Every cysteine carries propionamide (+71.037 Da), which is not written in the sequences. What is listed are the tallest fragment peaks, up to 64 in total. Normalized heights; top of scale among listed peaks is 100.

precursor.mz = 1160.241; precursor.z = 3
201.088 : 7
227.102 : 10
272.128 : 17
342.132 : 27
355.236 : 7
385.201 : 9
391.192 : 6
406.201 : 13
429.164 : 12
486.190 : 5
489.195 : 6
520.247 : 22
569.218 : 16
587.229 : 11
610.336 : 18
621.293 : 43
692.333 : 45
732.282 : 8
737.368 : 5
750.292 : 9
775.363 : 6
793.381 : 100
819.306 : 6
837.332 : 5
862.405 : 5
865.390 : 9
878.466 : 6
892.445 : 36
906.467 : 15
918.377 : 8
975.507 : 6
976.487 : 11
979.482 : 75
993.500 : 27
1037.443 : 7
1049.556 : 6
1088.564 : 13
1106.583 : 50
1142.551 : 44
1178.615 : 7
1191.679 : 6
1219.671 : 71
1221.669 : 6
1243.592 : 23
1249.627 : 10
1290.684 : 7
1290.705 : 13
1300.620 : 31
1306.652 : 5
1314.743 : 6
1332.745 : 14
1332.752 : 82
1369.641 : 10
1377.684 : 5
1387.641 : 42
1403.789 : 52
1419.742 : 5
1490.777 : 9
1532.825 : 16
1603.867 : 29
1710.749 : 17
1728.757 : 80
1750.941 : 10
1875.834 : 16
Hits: {"ILQEGDLHSLLIAEAFPEDSGTYSVTATNSSGR": "99%"}
Formula: C150H236N40O55
Share of listed intensity explained: 83%
Cleavages seen: 21 of 32
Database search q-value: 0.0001
Source protein: Titin (A0A8P4FY84)
Labelled peaks:
* 406.201 = y4
* 520.247 = y5
* 621.293 = y6
* 692.333 = y7
* 793.381 = y8
* 892.445 = y9
* 979.482 = y10
* 1142.551 = y11
* 1243.592 = y12
* 1300.620 = y13
* 1387.641 = y14
* 1728.757 = y17
* 1875.834 = y18
* 355.236 = b3
* 906.467 = b8
* 993.500 = b9
* 1106.583 = b10
* 1219.671 = b11
* 610.336 = b11^2+
* 1332.752 = b12
* 1403.789 = b13
* 1532.825 = b14
* 1603.867 = b15
* 1750.941 = b16
* 775.363 = y8-18
* 1369.641 = y14-18
* 1710.749 = y17-18
* 976.487 = b9-17
* 1088.564 = b10-18
* 1314.743 = b12-18
* 1191.679 = a11
* 201.088 = int(AE)
* 227.102 = int(PE)
* 342.132 = int(PED)
* 429.164 = int(PEDS)
* 489.195 = int(FPED)
* 587.229 = int(PEDSGT)

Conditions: This one is from Dicentrarchus labrax. The study tests how high pressure processing (600 MPa, 25 °C, 5 min) affects the quality and shelf life of European sea bass fillets stored at 2 °C, compared with unprocessed control fillets. Label-free SWATH-MS proteomics was run on pooled myofibrillar and sarcoplasmic protein extracts from control and processed fillets after short-term and long-term storage. Peptides were generated by digestion with trypsin. Mass spectrometer: TripleTOF 5600.